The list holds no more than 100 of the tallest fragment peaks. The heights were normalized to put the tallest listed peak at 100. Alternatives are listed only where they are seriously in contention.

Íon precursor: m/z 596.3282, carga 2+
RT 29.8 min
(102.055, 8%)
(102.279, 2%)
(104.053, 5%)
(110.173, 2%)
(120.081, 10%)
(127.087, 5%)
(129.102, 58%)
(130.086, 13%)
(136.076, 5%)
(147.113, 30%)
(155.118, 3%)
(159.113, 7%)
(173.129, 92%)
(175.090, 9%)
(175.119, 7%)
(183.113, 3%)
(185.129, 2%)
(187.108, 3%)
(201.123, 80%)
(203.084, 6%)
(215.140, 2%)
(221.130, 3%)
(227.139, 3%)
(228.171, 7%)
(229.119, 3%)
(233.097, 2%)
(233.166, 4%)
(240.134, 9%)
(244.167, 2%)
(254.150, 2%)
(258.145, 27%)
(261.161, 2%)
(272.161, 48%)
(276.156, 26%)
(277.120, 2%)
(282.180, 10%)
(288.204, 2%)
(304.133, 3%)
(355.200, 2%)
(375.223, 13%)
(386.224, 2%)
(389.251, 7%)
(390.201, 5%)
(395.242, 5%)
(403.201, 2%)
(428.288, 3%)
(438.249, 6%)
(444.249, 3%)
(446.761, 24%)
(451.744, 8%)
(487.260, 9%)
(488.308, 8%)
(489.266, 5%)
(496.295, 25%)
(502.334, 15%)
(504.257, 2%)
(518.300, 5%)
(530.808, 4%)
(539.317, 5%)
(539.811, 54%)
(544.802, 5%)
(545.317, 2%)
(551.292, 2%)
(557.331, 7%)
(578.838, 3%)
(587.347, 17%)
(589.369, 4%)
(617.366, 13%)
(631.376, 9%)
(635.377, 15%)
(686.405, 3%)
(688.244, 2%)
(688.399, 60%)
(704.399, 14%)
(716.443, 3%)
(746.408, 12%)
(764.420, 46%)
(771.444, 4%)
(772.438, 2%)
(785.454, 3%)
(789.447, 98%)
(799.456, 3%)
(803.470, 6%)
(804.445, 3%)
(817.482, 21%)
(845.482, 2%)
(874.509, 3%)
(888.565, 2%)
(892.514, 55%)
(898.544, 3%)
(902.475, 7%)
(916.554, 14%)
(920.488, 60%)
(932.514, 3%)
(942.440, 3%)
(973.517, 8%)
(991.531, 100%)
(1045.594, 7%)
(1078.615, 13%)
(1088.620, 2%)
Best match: SLAMTGEITLR (prob. 99%)
Mods: none | Formula: C50H90N14O17S | Monoisotopic mass: 1190.6329 Da | Intensity explained: 49% | Protein's organism: Cellulophaga lytica | Order taken from the database: S1-L2
What each peak is: {"y(1) +R": 175.119, "y(2) +L": 288.204, "y(3) +T": 389.251, "y(4) +I": 502.334, "y(5) +E": 631.376, "y(6) +G": 688.399, "y(7) +T": 789.447, "y(8) +M": 920.488, "y(9) +A": 991.531, "b(2) +SL": 201.123, "b(3) +A": 272.161, "b(4) +M": 403.201, "y(7)-H2O": 771.444, "y(7)-H2O^2+": 386.224, "y(8)-H2O": 902.475, "y(8)-H2O^2+": 451.744, "y(9)-H2O": 973.517, "y(9)-H2O^2+": 487.260, "b(2)-H2O": 183.113, "b(3)-H2O": 254.150, "a(2)": 173.129, "a(3)": 244.167, "int AM-CO": 175.090, "int LA": 185.129, "int AM": 203.084, "int IT": 215.140, "int MT": 233.097, "int AMT": 304.133, "immonium E": 102.055, "immonium M": 104.053}

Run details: Organisms in this study: Cellulophaga lytica and Pseudosulfitobacter pseudonitzschiae. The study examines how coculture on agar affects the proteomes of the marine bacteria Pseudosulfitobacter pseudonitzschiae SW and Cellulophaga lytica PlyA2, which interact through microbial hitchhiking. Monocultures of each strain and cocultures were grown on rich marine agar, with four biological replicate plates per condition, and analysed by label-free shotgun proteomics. Sample details: material: cells from agar colonies; medium: RMAR agar (1.2% agar). Digestion was done with trypsin. MS instrument: Orbitrap Exploris 480 | fragmentation: HCD.